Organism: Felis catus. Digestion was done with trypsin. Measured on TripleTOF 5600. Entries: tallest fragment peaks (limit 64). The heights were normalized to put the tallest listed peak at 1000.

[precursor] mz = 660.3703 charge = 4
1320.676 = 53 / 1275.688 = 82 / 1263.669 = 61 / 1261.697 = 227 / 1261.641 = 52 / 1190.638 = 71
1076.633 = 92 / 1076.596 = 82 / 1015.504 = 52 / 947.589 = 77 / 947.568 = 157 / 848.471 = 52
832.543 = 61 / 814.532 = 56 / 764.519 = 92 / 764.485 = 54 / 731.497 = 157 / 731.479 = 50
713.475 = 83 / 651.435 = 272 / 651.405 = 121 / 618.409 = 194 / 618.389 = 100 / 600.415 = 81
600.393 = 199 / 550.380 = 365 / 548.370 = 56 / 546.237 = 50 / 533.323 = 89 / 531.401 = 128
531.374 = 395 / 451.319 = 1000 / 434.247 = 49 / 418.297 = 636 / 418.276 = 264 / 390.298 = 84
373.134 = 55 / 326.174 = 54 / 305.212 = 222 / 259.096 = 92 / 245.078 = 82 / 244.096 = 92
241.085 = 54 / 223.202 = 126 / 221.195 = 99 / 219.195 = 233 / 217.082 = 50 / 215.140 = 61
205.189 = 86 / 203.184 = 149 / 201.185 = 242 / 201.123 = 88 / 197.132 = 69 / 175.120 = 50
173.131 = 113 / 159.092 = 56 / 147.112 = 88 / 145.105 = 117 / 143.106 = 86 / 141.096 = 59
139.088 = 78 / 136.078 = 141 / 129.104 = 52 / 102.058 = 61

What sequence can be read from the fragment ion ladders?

With m/z 660.3703 and charge 4+, the precursor has a neutral mass of 2637.452 Da.

The y series goes from the C-terminus, and its starting value is water plus a proton (19.018):
y1 451.319: +432.301 = K(+304.21)
y2 550.380: +99.061 = V
y3 651.435: +101.055 = T
y4 764.519: +113.084 = L/I
The whole peptide (MH+) lies 1873.94 above the last y ion, matching a gap of unknown composition

The b-ion series, read from the N-terminus, with a start of 1.007 (one proton):
b1 418.297: +417.290 = L/I with the terminal +304.21
b2 531.374: +113.077 = L/I
b3 618.409: +87.035 = S
b4 731.497: +113.088 = L/I
b5 832.543: +101.046 = T
b6 947.568: +115.025 = D
b7 1076.596: +129.028 = E
b8 1190.638: +114.042 = N

Across the two ladders, b 1190.638 to the complement of y 764.519: 684.31 = a gap of unknown composition

These steps get as far as (+304.21)-LLSLTDEN<gap 684.31>LTVK(+304.21), leaving the gaps open. Any L could be I.

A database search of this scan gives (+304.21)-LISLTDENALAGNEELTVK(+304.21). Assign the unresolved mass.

ALAGNEE weighs 684.308, for the gap of 684.31.
Whole peptide: calculated 2637.469 Da, measured 2637.452.

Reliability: very high, 99%
Fragment ions: 201.123 = internal IS, 215.140 = internal LT, 217.082 = internal TD, 245.078 = internal DE, 305.212 = tag ion, 373.134 = internal NEE, 390.298 = a1, 418.297 = b1, 451.319 = y1, 531.374 = b2, 550.380 = y2, 600.393 = b3-H2O, 618.409 = b3, 651.435 = y3, 713.475 = b4-H2O, 731.497 = b4, 764.519 = y4, 814.532 = b5-H2O, 832.543 = b5, 947.568 = b6, 1076.596 = b7, 1190.638 = b8, 1261.697 = b9